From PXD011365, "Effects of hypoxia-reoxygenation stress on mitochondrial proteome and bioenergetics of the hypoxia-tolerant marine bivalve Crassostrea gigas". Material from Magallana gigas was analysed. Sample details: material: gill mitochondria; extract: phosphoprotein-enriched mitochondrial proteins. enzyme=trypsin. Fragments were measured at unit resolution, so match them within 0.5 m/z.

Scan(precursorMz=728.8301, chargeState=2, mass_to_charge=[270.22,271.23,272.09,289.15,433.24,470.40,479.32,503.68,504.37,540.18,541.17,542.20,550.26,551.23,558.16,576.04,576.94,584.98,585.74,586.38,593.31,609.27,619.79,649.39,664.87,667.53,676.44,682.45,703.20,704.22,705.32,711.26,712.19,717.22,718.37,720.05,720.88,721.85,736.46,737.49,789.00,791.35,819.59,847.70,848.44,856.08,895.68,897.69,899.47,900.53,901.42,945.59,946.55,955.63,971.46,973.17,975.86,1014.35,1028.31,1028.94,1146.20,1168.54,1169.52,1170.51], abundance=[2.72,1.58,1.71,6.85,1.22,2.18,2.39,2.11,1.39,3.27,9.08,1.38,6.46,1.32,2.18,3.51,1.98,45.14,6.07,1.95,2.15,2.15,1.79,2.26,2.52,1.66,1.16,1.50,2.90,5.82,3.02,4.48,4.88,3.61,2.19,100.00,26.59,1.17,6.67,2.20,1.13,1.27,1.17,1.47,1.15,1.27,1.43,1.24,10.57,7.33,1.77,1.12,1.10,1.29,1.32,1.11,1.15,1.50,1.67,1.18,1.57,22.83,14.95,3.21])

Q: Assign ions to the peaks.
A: 720.05 precursor-H2O^2 | 584.98 y11^2 | 1168.54 y11 | 1169.52 y11 iso1 | 899.47 y8 | 541.17 b5-NH3 | 900.53 y8 iso1 | 289.15 b2 | 736.46 y7 | 550.26 y5 | 704.22 b6-NH3 | 540.18 b5-H2O | 705.32 b6-NH3 iso1 | 703.20 b6-H2O | 664.87 y12^2 | 479.32 y4 | 649.39 y6 | 737.49 y7 iso1 | 558.16 b5 | 542.20 b5-NH3 iso1 | 551.23 y5 iso1

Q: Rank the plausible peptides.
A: QC[+57.0215]PGDYSVANAFK
Reliability: near certain, 99%

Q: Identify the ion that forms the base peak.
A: m/z 720.05 is labelled precursor-H2O^2, which refers to the whole peptide after loss of water.

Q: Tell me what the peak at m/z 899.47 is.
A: The signal at m/z 899.47 is annotated y8: the last 8 residues (YSVANAFK), charge 1+.

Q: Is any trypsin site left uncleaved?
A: There are none.

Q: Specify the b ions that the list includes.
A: b2 and b5.